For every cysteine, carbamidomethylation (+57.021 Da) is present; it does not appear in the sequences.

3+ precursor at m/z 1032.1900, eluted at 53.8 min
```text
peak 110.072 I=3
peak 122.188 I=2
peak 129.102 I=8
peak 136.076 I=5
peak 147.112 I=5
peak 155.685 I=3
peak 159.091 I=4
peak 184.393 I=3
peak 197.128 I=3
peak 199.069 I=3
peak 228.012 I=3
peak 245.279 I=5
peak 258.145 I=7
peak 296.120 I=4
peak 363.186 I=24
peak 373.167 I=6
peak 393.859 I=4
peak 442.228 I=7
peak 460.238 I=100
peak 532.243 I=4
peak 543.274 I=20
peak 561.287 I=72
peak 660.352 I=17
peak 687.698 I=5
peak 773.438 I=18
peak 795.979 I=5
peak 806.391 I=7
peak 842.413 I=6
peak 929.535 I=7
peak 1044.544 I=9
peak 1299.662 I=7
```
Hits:
- KILGQEGDASYLASEISTWDGVIVTPSEK via the M+1 peak	90%
PTMs: none | Molecular formula: C137H217N33O48 | Calculated mass: 3092.5554 Da | Matched intensity: 80% | Backbone bonds with an ion: 8 of 28 | Organism: Homo sapiens | Neutral mass: 3093.548 Da (M+1 peak)
Annotated peaks:
  129.102 y(1)-H2O
  136.076 imm. Y
  147.112 y(1)
  159.091 imm. W
  258.145 y(2)-H2O
  363.186 y(3)
  442.228 y(4)-H2O
  460.238 y(4)
  543.274 y(5)-H2O
  561.287 y(5)
  660.352 y(6)
  773.438 y(7)
  929.535 y(9)
  1044.544 y(10)

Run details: The sample was sourced from Homo sapiens. The protease used was trypsin. Method used for fragmentation: HCD.